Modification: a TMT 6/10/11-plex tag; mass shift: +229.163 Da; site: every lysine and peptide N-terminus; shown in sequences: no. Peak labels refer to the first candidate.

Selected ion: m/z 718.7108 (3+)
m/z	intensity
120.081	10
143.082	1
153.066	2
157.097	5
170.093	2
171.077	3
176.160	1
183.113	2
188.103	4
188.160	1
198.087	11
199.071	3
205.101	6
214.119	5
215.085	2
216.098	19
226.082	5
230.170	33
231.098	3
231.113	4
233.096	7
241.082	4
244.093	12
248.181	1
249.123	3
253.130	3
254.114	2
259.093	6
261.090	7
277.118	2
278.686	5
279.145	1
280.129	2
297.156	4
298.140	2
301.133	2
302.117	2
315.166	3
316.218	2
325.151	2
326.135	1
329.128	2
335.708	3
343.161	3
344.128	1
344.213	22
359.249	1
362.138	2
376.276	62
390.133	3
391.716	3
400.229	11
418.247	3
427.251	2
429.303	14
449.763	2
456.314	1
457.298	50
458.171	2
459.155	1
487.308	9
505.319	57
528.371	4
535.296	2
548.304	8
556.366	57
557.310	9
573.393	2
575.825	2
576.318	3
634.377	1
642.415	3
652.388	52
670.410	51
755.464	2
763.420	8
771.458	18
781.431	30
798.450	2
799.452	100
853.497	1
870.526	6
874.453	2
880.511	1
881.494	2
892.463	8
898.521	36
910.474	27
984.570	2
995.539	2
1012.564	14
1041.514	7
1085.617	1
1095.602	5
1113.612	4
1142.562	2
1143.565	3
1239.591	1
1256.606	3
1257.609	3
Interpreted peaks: 376.28: y1, 505.32: y2, 652.39: y3, 781.43: y4, 910.47: y5, 1041.51: y6, 1142.56: y7, 1256.61: y8, 344.21: b1, 457.30: b2, 556.37: b3, 670.41: b4, 799.45: b5, 898.52: b6, 1012.56: b7, 1113.61: b8, 359.25: y1-NH3, 487.31: y2-H2O, 634.38: y3-H2O, 763.42: y4-H2O, 892.46: y5-H2O, 880.51: b6-H2O, 881.49: b6-NH3, 995.54: b7-NH3, 1095.60: b8-H2O, 316.22: a1, 429.30: a2, 528.37: a3, 642.42: a4, 771.46: a5, 870.53: a6, 984.57: a7, 1085.62: a8, 188.10: int(NT-CO), 198.09: int(NT-H2O), 205.10: int(TM-CO), 214.12: int(VN), 215.09: int(TM-H2O), 216.10: int(NT), 226.08: int(NE-H2O), 231.10: int(EE-CO), 233.10: int(TM), 241.08: int(EE-H2O), 244.09: int(NE), 249.12: int(EF-CO), 259.09: int(EE), 261.09: int(ME), 277.12: int(EF), 297.16: int(VNT-H2O), 315.17: int(VNT), 325.15: int(VNE-H2O), 343.16: int(VNE), 344.13: int(TME-H2O), 362.14: int(TME), 390.13: int(MEE), 120.08: Imm-F, 230.17: tag ion, 1143.57: y7 iso1, 1257.61: y8 iso1
What it could be:
1. NIVNEVNTMEEFEK (very strong)
PTMs: only the fixed ones
Chemical formula: C88[13C]8H154N20[15N]2O31S
Precursor mass error: +1.2 ppm
Cleavages seen: 13 of 13
Protein match: Muscle-specific protein 300 kDa (Msp300, M9MRD1)
Residues: 1735-1748

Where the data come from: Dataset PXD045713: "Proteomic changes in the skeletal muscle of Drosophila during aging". Source organism: Drosophila melanogaster. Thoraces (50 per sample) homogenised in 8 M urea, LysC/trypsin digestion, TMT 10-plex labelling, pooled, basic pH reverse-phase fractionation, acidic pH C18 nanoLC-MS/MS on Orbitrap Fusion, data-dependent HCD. Peptides were produced with trypsin as the protease. These are HCD spectra acquired on Orbitrap Fusion.